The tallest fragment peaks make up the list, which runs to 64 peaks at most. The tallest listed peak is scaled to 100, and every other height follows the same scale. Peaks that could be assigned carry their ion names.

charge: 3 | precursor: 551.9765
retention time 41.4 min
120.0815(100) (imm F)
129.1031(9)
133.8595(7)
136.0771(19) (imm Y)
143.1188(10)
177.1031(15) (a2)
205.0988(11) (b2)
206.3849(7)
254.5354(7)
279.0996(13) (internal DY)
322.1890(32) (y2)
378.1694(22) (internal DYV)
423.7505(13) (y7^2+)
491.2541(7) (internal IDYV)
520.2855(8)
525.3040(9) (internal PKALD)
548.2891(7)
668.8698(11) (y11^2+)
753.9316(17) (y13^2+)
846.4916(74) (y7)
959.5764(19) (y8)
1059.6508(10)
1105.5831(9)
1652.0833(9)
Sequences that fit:
1. FGIDYVIPKALDFR 0.90
PTMs: none | Monoisotopic mass: 1652.8926 Da | Error: +9.1 ppm | Share of listed intensity explained: 81% | Source protein: Malate dehydrogenase (C3Y92_04735, A0A4P6HIF0) | Protein positions: 372-385 | Neutral mass: 1652.908 Da | Order not fixed by the main ion series: D4-V6, P8-D12, F13-R14

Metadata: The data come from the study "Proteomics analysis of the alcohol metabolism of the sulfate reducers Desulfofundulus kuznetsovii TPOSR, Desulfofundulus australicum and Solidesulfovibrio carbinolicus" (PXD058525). Sample conditions: material: cells; genotype: wild type; treatment: electron donor: methanol; dose: 20 mM; medium: sulfate basal medium with cobalt and vitamin B12; time: mid-exponential phase. The enzyme used for digestion was trypsin. Fragmentation by HCD; spectra measured on Orbitrap Exploris 480.